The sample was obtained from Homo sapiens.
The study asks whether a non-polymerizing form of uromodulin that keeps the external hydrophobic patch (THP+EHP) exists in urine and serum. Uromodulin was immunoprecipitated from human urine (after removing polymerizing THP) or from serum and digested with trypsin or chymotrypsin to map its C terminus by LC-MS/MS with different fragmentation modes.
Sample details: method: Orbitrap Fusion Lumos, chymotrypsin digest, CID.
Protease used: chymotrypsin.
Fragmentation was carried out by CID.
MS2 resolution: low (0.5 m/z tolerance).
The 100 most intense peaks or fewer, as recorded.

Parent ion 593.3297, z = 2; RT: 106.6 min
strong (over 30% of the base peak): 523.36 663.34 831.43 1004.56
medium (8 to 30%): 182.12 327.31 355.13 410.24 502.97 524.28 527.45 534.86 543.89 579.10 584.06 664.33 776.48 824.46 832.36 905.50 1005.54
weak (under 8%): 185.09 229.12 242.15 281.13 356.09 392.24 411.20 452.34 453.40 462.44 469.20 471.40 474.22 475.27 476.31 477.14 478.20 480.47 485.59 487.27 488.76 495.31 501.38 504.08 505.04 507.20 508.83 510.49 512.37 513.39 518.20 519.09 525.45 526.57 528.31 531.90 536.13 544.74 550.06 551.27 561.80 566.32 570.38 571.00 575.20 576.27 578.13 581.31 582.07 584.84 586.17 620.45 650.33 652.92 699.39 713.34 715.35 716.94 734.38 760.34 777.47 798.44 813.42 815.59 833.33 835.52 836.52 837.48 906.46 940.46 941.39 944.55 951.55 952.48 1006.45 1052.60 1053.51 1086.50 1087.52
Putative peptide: LAGLPAPGVEVY (secure)
Mods: none
Theoretical neutral mass: 1184.6441 Da
Precursor mass error: +0.6 ppm
Share of listed intensity explained: 71%
Protein: Phosphatidylcholine-sterol acyltransferase (LCAT, P04180)
Stretches of unproven order: L1-G3, P7-V9
Explained peaks:
y1: 182.12
b3: 242.15
y2: 281.13
a4: 327.31
b4: 355.13
b4 M+1: 356.09
y3-H2O: 392.24
y3: 410.24
y3 M+1: 411.20
b5: 452.34
a6: 495.31
b6: 523.36
b6 M+1: 524.28
y6: 663.34
y6 M+1: 664.33
y7: 734.38
b9: 776.48
b9 M+1: 777.47
y8: 831.43
y8 M+1: 832.36
b10: 905.50
b10 M+1: 906.46
b11: 1004.56
b11 M+1: 1005.54